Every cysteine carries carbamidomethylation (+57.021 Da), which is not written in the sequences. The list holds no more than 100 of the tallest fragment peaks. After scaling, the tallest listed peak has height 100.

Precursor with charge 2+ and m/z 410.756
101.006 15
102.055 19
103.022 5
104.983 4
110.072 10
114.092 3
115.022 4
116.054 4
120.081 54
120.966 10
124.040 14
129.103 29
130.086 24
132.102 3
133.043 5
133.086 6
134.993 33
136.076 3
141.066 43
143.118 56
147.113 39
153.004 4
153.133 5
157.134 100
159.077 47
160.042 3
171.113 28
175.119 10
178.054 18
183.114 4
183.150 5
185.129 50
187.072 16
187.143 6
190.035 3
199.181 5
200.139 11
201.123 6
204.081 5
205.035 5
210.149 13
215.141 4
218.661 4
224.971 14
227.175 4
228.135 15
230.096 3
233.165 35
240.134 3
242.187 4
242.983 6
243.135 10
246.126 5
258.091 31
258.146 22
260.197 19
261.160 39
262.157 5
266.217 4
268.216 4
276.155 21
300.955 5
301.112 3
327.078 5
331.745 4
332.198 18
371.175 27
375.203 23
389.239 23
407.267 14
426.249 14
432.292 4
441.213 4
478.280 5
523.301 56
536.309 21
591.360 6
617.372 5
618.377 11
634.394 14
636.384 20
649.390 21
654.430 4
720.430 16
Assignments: imm(E) at 102.06, imm(F) at 120.08, y1-H2O at 129.10, y1-NH3 at 130.09, a2 at 143.12, y1 at 147.11, b2 at 171.11, y2-H2O at 258.15, y2 at 276.16, AIF internal at 332.20, y3 at 389.24, y4 at 536.31, y5 at 649.39, y6 at 720.43
Potential peptides: {"VAIFIEK at M+1": "very likely"}
Modified residues: none; Calculated monoisotopic mass: 818.4902 Da; Backbone bonds with an ion: 6 of 6; Neutral mass: 819.497 Da (M+1 peak)

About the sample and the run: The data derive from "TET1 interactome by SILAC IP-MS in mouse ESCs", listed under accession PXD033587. Organism(s): Mus musculus. Recorded for this sample: material: embryonic stem cells; silac mix: Tet1 FLAG IP (light) vs empty vector IP (heavy). Protease: trypsin. Run on LTQ Orbitrap Velos, fragmented with HCD.